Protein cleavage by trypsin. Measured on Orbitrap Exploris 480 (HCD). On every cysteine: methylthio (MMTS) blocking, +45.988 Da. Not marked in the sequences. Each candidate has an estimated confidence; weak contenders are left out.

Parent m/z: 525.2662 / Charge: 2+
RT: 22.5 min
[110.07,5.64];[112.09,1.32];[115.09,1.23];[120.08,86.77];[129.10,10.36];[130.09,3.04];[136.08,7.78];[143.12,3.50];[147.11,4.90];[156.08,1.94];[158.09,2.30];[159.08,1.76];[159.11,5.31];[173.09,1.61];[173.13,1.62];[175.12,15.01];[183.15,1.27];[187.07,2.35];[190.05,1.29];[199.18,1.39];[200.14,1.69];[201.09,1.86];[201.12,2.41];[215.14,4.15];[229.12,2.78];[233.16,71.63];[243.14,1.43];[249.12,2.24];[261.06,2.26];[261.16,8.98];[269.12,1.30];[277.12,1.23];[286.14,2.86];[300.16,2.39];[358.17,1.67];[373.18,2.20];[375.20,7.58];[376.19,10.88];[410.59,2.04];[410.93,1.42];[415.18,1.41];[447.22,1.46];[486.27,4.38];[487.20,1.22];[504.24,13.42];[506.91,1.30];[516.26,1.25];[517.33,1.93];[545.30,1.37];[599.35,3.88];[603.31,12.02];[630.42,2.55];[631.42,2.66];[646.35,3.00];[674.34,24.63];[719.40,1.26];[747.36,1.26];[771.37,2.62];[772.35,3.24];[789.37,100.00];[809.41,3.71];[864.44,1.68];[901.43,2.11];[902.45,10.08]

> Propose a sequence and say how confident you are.
  FIDAVEAER [0.99]

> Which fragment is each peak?
175.12 = y1 +R; 375.20 = y3 +AE; 504.24 = y4 +E; 603.31 = y5 +V; 674.34 = y6 +A; 789.37 = y7 +D; 902.45 = y8 +I; 261.16 = b2 +FI; 376.19 = b3 +D; 447.22 = b4 +A; 158.09 = y1-NH3; 771.37 = y7-H2O; 358.17 = b3-H2O; 233.16 = a2; 516.26 = prec-H2O++; 159.08 = internal-DA-CO; 173.09 = internal-EA-CO; 187.07 = internal-DA; 201.09 = internal-EA; 201.12 = internal-ID-CO; 229.12 = internal-ID; 286.14 = internal-DAV; 300.16 = internal-IDA; 415.18 = internal-DAVE; 112.09 = immonium R-NH3; 120.08 = immonium F